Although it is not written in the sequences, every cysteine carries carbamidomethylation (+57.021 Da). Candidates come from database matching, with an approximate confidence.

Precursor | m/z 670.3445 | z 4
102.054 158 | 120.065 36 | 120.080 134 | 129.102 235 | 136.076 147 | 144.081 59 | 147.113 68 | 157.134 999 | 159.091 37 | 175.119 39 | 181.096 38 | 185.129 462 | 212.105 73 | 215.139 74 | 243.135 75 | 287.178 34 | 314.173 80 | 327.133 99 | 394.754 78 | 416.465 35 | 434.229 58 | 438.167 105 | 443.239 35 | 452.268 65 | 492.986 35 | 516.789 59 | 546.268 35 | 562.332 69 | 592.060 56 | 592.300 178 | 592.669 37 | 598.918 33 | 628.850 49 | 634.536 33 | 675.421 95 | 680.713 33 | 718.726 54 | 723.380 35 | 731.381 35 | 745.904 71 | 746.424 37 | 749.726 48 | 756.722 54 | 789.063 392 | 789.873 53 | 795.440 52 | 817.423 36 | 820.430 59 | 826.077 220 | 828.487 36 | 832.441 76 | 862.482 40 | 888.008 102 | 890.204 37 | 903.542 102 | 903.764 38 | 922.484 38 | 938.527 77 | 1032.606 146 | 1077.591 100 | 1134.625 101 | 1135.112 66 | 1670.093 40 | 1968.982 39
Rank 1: AIEPNDYTGKVSEEIEDIIKKGET 90%
Modified residues: none
Precursor error: +5.8 ppm
Backbone bonds with an ion: 13 of 23
Protein: Gamma-glutamylcyclotransferase (GGCT, O75223)
Precursor neutral mass: 2677.349 Da
What each peak is:
120.065,y1
434.229,y4
562.332,y5
675.421,y6
394.754,y7++
452.268,y8++
516.789,y9++
745.904,y13++
795.440,y14++
938.527,y17++
756.722,y20+++
789.063,y21+++
185.129,b2
314.173,b3
102.054,y1-H2O
628.850,y11-H2O++
157.134,a2
212.105,internal-PN
215.139,internal-IE-CO
243.135,internal-IE
327.133,internal-PND
136.076,immonium Y

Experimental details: Organism: Homo sapiens. Acquired with HCD fragmentation.